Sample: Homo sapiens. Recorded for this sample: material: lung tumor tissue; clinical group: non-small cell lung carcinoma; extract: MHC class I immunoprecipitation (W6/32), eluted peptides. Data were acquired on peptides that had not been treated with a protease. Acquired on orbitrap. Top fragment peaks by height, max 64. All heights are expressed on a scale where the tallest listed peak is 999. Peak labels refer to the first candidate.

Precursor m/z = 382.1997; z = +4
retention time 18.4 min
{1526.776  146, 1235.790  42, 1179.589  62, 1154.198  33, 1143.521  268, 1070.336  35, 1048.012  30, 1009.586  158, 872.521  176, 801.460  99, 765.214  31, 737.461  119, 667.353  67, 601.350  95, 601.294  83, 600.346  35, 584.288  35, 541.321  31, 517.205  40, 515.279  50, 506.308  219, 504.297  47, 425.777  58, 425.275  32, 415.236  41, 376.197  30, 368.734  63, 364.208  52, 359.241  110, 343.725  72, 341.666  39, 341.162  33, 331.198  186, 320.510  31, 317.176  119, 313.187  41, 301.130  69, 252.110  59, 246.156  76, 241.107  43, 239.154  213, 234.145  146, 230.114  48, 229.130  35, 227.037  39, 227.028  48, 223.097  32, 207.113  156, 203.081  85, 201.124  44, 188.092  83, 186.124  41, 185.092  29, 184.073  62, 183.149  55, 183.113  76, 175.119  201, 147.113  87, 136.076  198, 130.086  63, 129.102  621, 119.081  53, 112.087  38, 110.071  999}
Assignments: 110.071 = immonium H; 112.087 = immonium R-NH3; 136.076 = immonium Y; 175.119 = y1; 301.130 = b2; 343.725 = y5^2+; 517.205 = b4; 541.321 = y4-NH3; 872.521 = y6; 1009.586 = y7
Proposed peptide: HYSEHWKVQRR
Posterior probability: 99%
Could also be: none in contention
Modifications: none | Molecular formula: C68H100N24O17 | Mass error: -0.1 ppm | Matched intensity: 30% | Bonds covered: 5 of 10 | Protein's organism: Homo sapiens | Residues whose order the peaks leave open: H1-Y2, S3-E4, K7-R10